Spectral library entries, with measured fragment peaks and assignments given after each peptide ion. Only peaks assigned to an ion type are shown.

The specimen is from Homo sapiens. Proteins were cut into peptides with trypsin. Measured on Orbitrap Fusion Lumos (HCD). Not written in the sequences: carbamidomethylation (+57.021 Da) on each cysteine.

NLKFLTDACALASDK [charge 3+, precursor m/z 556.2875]
{120.081, 1000} "immonium F"
{129.103, 776} "y(1)-H2O"
{130.087, 240} "y(1)-NH3"
{133.043, 801} "immonium C(cam)"
{141.066, 86} "int. AS-H2O"
{147.113, 518} "y(1)"
{157.134, 254} "int. AL-CO"
{159.077, 156} "int. AS"
{185.128, 205} "int. AL"
{200.140, 723} "a(2)"
{204.079, 194} "int. AC-CO"
{217.082, 118} "int. TD"
{228.135, 327} "b(2)"
{232.075, 175} "int. AC"
{242.186, 42} "int. LK"
{244.130, 82} "y(2)-H2O"
{262.140, 284} "y(2)"
{339.203, 113} "b(3)-NH3"
{345.157, 112} "int. CAL"
{349.172, 490} "y(3)"
{356.228, 42} "b(3)"
{402.198, 99} "y(4)-H2O"
{420.210, 633} "y(4)"
{503.298, 50} "b(4)"
{533.293, 502} "y(5)"
{604.331, 618} "y(6)"
{616.386, 86} "b(5)"
{764.357, 277} "y(7)"
{832.453, 141} "b(7)"
Estimated probability: 99%

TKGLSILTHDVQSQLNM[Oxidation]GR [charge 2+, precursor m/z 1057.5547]
{110.072, 92} "immonium H"
{112.087, 59} "immonium R-NH3"
{171.113, 57} "int. GL"
{175.119, 161} "y(1)"
{201.124, 35} "int. LS"
{230.150, 177} "b(2)"
{232.139, 136} "y(2)"
{258.144, 102} "int. GLS"
{269.160, 33} "b(3)-H2O"
{287.172, 78} "b(3)"
{315.178, 63} "y(3)-CH4SO"
{371.228, 79} "int. GLSI"
{372.261, 103} "a(4)"
{400.258, 95} "b(4)"
{429.220, 96} "y(4)-CH4SO"
{487.288, 95} "b(5)"
{493.217, 104} "y(4)"
{572.379, 72} "a(6)"
{582.365, 95} "b(6)-H2O"
{600.372, 241} "b(6)"
{606.305, 72} "y(5)"
{695.451, 100} "b(7)-H2O"
{713.455, 172} "b(7)"
{757.396, 91} "y(7)-CH4SO"
{796.496, 66} "b(8)-H2O"
{814.506, 172} "b(8)"
{821.391, 122} "y(7)"
{857.930, 57} "y(15)^2+"
{933.555, 61} "b(9)-H2O"
{942.989, 101} "y(17)^2+"
{949.451, 114} "y(8)"
{951.568, 122} "b(9)"
{984.522, 179} "y(9)-CH4SO"
{1025.557, 1000} "prec-CH4SO^2+"
{1048.533, 258} "y(9)"
{1066.588, 162} "b(10)"
{1099.545, 224} "y(10)-CH4SO"
{1163.550, 174} "y(10)"
{1165.661, 63} "b(11)"
{1236.611, 259} "y(11)-CH4SO"
{1293.719, 80} "b(12)"
{1300.611, 195} "y(11)"
{1337.657, 259} "y(12)-CH4SO"
{1401.661, 225} "y(12)"
{1450.744, 204} "y(13)-CH4SO"
{1514.723, 149} "y(13)"
{1650.860, 57} "y(15)-CH4SO"
Estimated probability: 99%